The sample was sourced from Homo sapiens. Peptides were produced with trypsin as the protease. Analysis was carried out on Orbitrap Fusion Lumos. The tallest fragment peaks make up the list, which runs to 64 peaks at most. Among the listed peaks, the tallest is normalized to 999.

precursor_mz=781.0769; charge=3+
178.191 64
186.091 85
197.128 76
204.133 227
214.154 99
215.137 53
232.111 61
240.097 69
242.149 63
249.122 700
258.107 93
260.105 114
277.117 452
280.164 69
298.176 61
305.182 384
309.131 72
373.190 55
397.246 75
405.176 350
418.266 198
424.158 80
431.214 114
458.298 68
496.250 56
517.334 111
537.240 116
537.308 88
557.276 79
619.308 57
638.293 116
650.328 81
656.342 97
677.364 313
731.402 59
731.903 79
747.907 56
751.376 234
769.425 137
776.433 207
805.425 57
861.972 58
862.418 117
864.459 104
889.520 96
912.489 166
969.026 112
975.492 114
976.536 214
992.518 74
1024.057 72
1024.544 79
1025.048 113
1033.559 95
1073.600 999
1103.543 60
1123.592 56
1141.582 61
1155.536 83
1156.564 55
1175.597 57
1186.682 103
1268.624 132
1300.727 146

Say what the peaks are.
204.133 y2 +GK, 305.182 y3 +T, 418.266 y4 +I, 517.334 y5 +V, 677.364 y6 +C[Carbamidomethyl], 776.433 y7 +V, 889.520 y8 +L, 1073.600 y10 +PS, 537.308 y10^2, 1186.682 y11 +L, 1300.727 y12 +N, 747.907 y14^2 +GH, 805.425 y15^2 +D, 861.972 y16^2 +L, 912.489 y17^2 +T, 969.026 y18^2 +L, 277.117 b2 +FE, 405.176 b3 +Q, 619.308 b5 +LT, 1155.536 b10, 1268.624 b11 +L, 1024.057 y19-H2O^2, 1024.544 y19-NH3^2, 249.122 a2, 197.128 internal-LT-H2O, 214.154 internal-QL-CO, 215.137 internal-LT, 232.111 internal-VC[Carbamidomethyl]-CO, 240.097 internal-EQ-H2O, 242.149 internal-QL, 258.107 internal-EQ, 260.105 internal-VC[Carbamidomethyl], 280.164 internal-LPS-H2O, 298.176 internal-LPS, 309.131 internal-GHN, 373.190 internal-LVC[Carbamidomethyl], 397.246 internal-PSLV, 424.158 internal-DGHN, 557.276 internal-PSLVC[Carbamidomethyl], 656.342 internal-PSLVC[Carbamidomethyl]V, 1025.048 y19-NH3^2 13C

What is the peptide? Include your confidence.
FEQLTLDGHNLPSLVC[Carbamidomethyl]VITGK (prob. 99%)

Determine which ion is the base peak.
m/z 1073.600: y10, the last 10 residues (PSLVCVITGK), charge 1+.

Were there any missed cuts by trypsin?
Zero.

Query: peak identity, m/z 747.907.
m/z 747.907 is y14^2: the last 14 residues (GHNLPSLVCVITGK), charge 2+.